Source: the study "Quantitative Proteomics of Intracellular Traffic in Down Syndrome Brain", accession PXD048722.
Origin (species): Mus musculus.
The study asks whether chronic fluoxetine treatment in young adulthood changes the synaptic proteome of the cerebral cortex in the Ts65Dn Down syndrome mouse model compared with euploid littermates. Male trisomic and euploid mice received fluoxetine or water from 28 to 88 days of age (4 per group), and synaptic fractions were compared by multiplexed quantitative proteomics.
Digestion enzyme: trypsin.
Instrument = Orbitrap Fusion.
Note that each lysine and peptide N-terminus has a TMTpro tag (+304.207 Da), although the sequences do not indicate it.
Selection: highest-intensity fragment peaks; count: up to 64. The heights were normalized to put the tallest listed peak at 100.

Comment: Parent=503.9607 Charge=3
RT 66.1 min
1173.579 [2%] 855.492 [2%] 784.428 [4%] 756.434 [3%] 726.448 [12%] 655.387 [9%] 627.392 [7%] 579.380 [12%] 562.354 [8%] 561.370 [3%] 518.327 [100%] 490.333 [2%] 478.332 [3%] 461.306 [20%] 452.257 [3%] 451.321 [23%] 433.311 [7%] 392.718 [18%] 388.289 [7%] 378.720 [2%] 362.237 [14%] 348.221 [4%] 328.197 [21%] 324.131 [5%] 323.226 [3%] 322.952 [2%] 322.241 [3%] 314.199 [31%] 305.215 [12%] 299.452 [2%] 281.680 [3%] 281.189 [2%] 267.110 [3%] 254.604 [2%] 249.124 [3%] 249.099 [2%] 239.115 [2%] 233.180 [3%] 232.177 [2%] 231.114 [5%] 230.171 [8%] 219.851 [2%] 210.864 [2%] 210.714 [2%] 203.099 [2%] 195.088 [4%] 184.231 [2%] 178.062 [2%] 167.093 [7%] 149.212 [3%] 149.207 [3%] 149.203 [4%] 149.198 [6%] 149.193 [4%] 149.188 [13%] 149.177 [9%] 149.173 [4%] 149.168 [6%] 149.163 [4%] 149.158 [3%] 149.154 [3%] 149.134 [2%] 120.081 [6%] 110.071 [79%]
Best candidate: GVGHEFQK
Confidence in the match: almost certain
Runners-up: none in contention
PTMs: only the fixed ones
Molecular formula: C56[13C]14H110N14[15N]4O18
Calculated monoisotopic mass: 1508.8597 Da
Precursor error: +0.4 ppm
Bonds covered: 7 of 7
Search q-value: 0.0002
Species: Mus musculus
Neutral mass: 1508.860 Da
Order not fixed by the main ion series: none
Peak identities: imm(H) at 110.071, imm(F) at 120.081, internal GH-CO at 167.093, internal GH at 195.088, internal HE-CO at 239.115, internal HE-H2O at 249.099, internal HE at 267.110, y2-NH3++ at 281.680, tag ion at 305.215, internal GHE at 324.131, b4++ at 328.197, b1 at 362.237, b5++ at 392.718, a2 at 433.311, y1 at 451.321, b2 at 461.306, a3 at 490.333, b3 at 518.327, y2-H2O at 561.370, y2-NH3 at 562.354, y2 at 579.380, a4 at 627.392, b4 at 655.387, y3 at 726.448, a5 at 756.434, b5 at 784.428, y4 at 855.492